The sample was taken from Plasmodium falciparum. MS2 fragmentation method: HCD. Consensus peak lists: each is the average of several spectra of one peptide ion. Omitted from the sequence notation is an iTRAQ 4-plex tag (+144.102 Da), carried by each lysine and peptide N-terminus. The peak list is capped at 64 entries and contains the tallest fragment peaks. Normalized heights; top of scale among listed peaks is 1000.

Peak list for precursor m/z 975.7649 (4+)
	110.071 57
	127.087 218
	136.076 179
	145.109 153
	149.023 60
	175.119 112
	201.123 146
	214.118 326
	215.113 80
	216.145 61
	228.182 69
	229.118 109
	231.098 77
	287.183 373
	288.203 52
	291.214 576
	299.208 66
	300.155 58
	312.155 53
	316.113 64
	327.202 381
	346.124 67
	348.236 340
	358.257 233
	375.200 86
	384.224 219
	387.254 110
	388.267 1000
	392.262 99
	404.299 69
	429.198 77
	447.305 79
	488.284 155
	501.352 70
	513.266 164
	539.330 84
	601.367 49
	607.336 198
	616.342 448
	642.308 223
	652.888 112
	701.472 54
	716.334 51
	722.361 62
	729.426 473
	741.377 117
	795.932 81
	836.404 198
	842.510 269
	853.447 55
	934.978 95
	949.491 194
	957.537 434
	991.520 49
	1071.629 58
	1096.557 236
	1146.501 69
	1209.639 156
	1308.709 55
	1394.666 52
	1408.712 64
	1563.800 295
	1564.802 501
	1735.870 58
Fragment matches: 291.21 is y1; 388.27 is y2; 501.35 is y3; 701.47 is y5; 652.89 is y9++; 795.93 is y12++; 853.45 is y13++; 934.98 is y14++; 991.52 is y15++; 375.20 is b2; 488.28 is b3; 616.34 is b4; 729.43 is b5; 842.51 is b6; 957.54 is b7; 346.12 is internal-TED; 136.08 is immonium Y; 145.11 is intact tag
Candidates:
* TELQLIDITEDGFVSLLYDNGDTKDDLSLPK [0.99]
PTMs: only the fixed ones
Chemical formula: C165[13C]9H279N38[15N]3O59
Calculated mass: 3899.0305 Da
Residues whose order the peaks leave open: T1-E2, I8-L16, N20-D22, T23-D26, L27-S28